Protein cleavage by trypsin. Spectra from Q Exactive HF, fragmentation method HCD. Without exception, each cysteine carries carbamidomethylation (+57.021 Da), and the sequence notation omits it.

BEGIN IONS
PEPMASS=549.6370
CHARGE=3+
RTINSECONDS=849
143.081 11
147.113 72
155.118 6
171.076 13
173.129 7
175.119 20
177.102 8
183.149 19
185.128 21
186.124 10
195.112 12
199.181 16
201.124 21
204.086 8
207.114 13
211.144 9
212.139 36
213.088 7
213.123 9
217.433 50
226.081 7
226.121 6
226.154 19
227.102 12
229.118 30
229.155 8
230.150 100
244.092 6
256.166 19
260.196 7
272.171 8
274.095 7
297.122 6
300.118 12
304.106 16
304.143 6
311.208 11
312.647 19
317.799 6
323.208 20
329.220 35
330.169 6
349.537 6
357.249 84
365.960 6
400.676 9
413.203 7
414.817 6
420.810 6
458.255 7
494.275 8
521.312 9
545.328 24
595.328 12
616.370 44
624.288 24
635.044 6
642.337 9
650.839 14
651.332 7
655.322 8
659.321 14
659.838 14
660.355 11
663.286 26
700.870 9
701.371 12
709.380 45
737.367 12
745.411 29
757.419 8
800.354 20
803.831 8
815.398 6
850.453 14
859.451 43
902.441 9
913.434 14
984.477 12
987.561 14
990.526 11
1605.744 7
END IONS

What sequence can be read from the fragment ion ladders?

Charge 3+ and m/z 549.6370 put the neutral mass of the precursor at 1645.889 Da.

y series, read from the C-terminus, beginning at water plus a proton (19.018):
y1 147.113: +128.095 = K
y2 260.196: +113.083 = L/I
y3 357.249: +97.053 = P
y5 545.328: +188.079 = a gap that may be G + M, or S + T (this step gives no order)
y6 616.370: +71.042 = A
y7 745.411: +129.041 = E
y8 859.451: +114.040 = N
y9 987.561: +128.110 = K
The gap from the last y ion to the whole peptide (MH+) is 659.34, which corresponds to an unread stretch

b series read N-terminus first; origin at a proton (1.007):
b2 230.150: +229.143 = a gap that may be K + T (this step gives no order)
b3 329.220: +99.070 = V
b4 458.255: +129.035 = E
b6 660.355: +202.100 = perhaps T + T

These steps get as far as [229.143 Da]VE[202.100 Da]KNEA[188.079 Da]PLK, leaving the gaps open. I and L are not distinguished.

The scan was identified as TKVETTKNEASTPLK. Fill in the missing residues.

Gap 229.143 -> TK (229.143)
Gap 202.100 -> TT (202.095)
Gap 188.079 -> ST (188.080)
Calculated mass 1645.889 Da; observed 1645.889 Da.

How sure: 99%
Peaks accounted for: y_1 at 147.113, int PL-CO at 183.149, int VE-CO at 201.124, int PL at 211.144, b_2-H2O at 212.139, b_2-NH3 at 213.123, int NE-H2O at 226.081, int VE at 229.118, b_2 at 230.150, int NE at 244.092, y_2 at 260.196, b_3-H2O at 311.208, b_3 at 329.220, y_3 at 357.249, b_4 at 458.255, y_9++ at 494.275, y_5 at 545.328, y_11++ at 595.328, y_6 at 616.370, b_6-H2O at 642.337, y_12-H2O++ at 650.839, y_12-NH3++ at 651.332, y_12++ at 659.838, b_6 at 660.355, y_13-NH3++ at 700.870, y_13-NH3++ isotope at 701.371, y_13++ at 709.380, y_7 at 745.411, y_8 at 859.451, y_9 at 987.561